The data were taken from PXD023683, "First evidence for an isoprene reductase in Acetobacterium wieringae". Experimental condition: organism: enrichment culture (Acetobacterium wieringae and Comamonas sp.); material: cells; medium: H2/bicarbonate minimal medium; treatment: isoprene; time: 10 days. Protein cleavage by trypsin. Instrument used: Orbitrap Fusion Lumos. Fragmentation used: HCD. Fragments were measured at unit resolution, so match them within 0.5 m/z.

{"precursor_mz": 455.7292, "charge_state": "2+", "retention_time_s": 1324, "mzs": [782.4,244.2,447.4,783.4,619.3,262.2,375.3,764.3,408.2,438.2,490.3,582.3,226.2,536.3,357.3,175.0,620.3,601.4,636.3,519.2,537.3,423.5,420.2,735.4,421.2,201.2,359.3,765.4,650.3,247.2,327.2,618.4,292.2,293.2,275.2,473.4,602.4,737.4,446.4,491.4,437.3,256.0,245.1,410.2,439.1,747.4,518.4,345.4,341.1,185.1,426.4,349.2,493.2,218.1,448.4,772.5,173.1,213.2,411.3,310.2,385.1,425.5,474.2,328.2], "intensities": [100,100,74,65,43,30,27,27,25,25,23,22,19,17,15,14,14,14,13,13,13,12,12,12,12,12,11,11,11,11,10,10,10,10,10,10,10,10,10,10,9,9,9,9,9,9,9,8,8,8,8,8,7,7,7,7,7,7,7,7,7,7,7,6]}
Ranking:
1. KYEDLDK: 99%
Modified residues: none | Calculated monoisotopic mass: 909.4444 Da | Intensity explained: 49% | Bonds covered: 6 of 6 | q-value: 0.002 | Observed mass: 909.444 Da
What each peak is: 244.2 y2-H2O; 262.2 y2; 275.2 b2-NH3; 292.2 b2; 310.2 y5^2; 357.3 y3-H2O; 375.3 y3; 421.2 b3; 490.3 y4; 491.4 y4 isotope; 536.3 b4; 601.4 y5-H2O; 619.3 y5; 620.3 y5 isotope; 747.4 b6-NH3; 764.3 b6; 782.4 y6; 783.4 y6 isotope